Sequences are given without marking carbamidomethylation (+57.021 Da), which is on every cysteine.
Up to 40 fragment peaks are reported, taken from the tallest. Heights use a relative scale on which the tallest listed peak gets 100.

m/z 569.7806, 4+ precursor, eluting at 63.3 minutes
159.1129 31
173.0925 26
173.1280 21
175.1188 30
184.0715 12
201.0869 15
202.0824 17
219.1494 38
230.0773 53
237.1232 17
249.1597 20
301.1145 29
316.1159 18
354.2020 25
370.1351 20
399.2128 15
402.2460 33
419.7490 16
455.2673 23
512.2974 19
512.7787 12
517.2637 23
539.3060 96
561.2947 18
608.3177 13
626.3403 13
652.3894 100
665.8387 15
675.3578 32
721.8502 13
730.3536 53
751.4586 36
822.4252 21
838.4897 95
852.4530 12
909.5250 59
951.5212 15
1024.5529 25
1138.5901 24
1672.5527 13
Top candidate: AEDMSNLTYLNDASVLHNLR
How sure: 0.99
PTMs: none
Chemical formula: C96H154N28O34S
Theoretical neutral mass: 2275.0903 Da
Precursor mass error: +1.3 ppm
Bond coverage: 12 of 19
Precursor neutral mass: 2275.093 Da
Matched peaks: 175.1188 [y1] | 402.2460 [y3] | 539.3060 [y4] | 652.3894 [y5] | 751.4586 [y6] | 838.4897 [y7] | 419.7490 [y7(2+)] | 909.5250 [y8] | 455.2673 [y8(2+)] | 1024.5529 [y9] | 512.7787 [y9(2+)] | 1138.5901 [y10] | 626.3403 [y11(2+)] | 201.0869 [b2] | 316.1159 [b3] | 561.2947 [y10-17(2+)] | 173.0925 [a2] | 184.0715 [int(SN-18)] | 202.0824 [int(SN)] | 230.0773 [int(ND)] | 301.1145 [int(NDA)]

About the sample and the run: Origin (species): Drosophila melanogaster. The proteins underwent trypsin digestion. Spectra were acquired by HCD fragmentation; the instrument was Q Exactive HF.